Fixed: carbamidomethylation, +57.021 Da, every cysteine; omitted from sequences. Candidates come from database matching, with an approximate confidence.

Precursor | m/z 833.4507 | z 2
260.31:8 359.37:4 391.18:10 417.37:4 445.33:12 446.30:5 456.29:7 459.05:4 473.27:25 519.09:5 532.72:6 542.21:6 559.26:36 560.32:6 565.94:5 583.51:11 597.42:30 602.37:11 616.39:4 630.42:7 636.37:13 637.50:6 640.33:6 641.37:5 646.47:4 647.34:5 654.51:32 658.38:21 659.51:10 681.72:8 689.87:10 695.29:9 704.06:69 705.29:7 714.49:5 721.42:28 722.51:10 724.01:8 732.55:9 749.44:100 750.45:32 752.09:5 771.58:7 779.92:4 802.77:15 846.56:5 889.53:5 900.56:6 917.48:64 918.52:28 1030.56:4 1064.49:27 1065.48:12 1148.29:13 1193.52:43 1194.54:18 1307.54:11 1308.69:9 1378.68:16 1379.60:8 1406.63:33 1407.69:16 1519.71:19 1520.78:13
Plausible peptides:
- TTNRYLPAFENVLK [0.99]
Elemental formula: C76H120N20O22 | Calculated mass: 1664.8886 Da | Explained intensity: 67% | Bonds covered: 7 of 13 | Source protein: Glutathione S-transferase A1 (GSTA1, Q28035) | Protein positions: 128-141 | Taxon: Bos taurus | Observed mass: 1664.887 Da | Stretches of unproven order: T1-Y5, A8-F9, E10-N11
Labelled peaks:
260.31 8 y2+
359.37 4 y3+
391.18 10 unassigned
417.37 4 unassigned
445.33 12 a4+
446.30 5 unassigned
456.29 7 unassigned
459.05 4 unassigned
473.27 25 y4+ or b4+
519.09 5 unassigned
532.72 6 b9++
542.21 6 unassigned
559.26 36 unassigned
560.32 6 unassigned
565.94 5 unassigned
583.51 11 unassigned
597.42 30 y10++ or b10++
602.37 11 y5+
616.39 4 unassigned
630.42 7 unassigned
636.37 13 b5+
637.50 6 b5+ iso1
640.33 6 unassigned
641.37 5 unassigned
646.47 4 unassigned
647.34 5 unassigned
654.51 32 b11++
658.38 21 unassigned
659.51 10 unassigned
681.72 8 unassigned
689.87 10 unassigned
695.29 9 unassigned
704.06 69 b12++
705.29 7 unassigned
714.49 5 unassigned
721.42 28 a6+
722.51 10 unassigned
724.01 8 unassigned
732.55 9 y12++ or b6-NH3+
749.44 100 y6+ or b6+
750.45 32 unassigned
752.09 5 unassigned
771.58 7 unassigned
779.92 4 unassigned
802.77 15 unassigned
846.56 5 b7+
889.53 5 a8+
900.56 6 unassigned
917.48 64 y8+
918.52 28 y8+ iso1
1030.56 4 y9+
1064.49 27 b9+
1065.48 12 b9+ iso1
1148.29 13 unassigned
1193.52 43 y10+ or b10+
1194.54 18 unassigned
1307.54 11 b11+
1308.69 9 b11+ iso1
1378.68 16 a12+
1379.60 8 unassigned
1406.63 33 b12+
1407.69 16 b12+ iso1
1519.71 19 b13+
1520.78 13 b13+ iso1

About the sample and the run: The material is from Bos taurus. Experimental condition: material: granulosa cells; setting: small antral follicles 3-6 mm; extract: SDS-PAGE 10 bands, in-gel trypsin digest. Protease for the digest: trypsin. MS instrument: LTQ Orbitrap Velos. Fragment m/z values are accurate only to about 0.5.